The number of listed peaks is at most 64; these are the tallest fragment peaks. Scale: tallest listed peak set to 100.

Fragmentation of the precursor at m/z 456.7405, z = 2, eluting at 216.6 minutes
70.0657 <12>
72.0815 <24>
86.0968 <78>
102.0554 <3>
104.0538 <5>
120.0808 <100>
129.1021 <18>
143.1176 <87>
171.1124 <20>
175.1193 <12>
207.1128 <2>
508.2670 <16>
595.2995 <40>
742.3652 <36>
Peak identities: 86.0968 is immonium L/I, 120.0808 is immonium F, 143.1176 is a2, 171.1124 is b2, 175.1193 is y1, 508.2670 is y3, 595.2995 is y4, 742.3652 is y5
Leading candidate: GLFSWFR
P(correct): 0.99
Competing matches: none
PTMs: none; Mass error: +1.2 ppm; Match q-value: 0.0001; Neutral mass: 911.466 Da

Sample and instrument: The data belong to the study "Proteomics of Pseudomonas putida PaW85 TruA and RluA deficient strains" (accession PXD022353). Sample: Pseudomonas putida KT2440. Conditions of this sample: strain: PaW85 (KT2440 isogenic); material: whole cells; genotype: truA deletion; medium: M9 glucose + casamino acids; time: mid-log phase. Enzyme used for proteolysis: trypsin. Recorded on LTQ Orbitrap XL.